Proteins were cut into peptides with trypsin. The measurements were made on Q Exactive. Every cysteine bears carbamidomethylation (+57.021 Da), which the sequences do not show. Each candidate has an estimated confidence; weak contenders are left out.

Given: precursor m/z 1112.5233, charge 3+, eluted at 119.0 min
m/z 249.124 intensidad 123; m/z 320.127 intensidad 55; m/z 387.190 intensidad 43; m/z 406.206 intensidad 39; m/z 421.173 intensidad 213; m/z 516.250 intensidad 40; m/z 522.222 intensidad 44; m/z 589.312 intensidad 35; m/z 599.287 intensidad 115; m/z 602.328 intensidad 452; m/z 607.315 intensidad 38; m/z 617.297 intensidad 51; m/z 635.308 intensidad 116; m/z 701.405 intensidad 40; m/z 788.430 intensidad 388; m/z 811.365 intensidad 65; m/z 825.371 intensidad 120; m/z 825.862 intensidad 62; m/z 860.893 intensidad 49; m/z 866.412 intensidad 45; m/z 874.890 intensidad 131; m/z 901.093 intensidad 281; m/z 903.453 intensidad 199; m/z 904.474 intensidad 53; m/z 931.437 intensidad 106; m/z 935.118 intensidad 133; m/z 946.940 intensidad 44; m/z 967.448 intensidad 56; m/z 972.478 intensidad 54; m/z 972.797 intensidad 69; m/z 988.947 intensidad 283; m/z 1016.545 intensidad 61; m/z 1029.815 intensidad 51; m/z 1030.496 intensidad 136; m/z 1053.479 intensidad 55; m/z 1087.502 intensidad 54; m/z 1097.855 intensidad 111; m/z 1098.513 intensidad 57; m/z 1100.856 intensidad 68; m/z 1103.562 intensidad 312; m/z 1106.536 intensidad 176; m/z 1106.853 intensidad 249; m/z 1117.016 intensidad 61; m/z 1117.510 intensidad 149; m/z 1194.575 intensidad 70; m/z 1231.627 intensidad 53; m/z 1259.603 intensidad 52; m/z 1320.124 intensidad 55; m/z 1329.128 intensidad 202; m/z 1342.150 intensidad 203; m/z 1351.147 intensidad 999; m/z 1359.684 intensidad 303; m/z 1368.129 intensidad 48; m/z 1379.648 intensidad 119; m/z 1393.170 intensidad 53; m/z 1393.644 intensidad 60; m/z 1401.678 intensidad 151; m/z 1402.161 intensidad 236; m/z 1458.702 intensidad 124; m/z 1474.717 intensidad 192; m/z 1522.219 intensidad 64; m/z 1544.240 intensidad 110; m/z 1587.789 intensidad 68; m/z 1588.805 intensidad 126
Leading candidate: not identified
Observed mass: 3334.548 Da